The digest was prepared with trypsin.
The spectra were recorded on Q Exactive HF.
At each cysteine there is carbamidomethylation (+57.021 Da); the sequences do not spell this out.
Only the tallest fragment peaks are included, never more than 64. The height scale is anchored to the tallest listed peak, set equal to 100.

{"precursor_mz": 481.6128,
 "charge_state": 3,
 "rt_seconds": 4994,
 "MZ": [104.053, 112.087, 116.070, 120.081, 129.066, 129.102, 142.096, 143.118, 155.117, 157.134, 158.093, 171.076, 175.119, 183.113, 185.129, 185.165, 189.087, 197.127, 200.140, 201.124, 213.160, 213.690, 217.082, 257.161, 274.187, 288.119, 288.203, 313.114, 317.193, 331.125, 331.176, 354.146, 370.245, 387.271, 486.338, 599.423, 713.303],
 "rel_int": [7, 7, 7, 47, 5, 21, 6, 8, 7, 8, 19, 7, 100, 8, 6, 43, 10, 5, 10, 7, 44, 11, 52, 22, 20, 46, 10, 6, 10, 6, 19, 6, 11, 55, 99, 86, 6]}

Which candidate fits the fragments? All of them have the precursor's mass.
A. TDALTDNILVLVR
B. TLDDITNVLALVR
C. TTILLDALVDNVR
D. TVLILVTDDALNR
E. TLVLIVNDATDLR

Which one? A, TDALTDNILVLVR. Matched b and y ion counts: 7 for A, 3 for B, 2 for C, 2 for D and 2 for E.

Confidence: firm, 99%
Ions assigned:
mz,ion
175.119,y1
274.187,y2
387.271,y3
486.338,y4
599.423,y5
217.082,b2
288.119,b3
158.093,y1-NH3
257.161,y2-NH3
370.245,y3-NH3
713.303,b7-H2O
189.087,a2
157.134,AL-CO internal
185.129,AL internal
185.165,LV-CO internal
213.160,LV internal
313.114,TDN-H2O internal
331.125,TDN internal
112.087,immonium R-NH3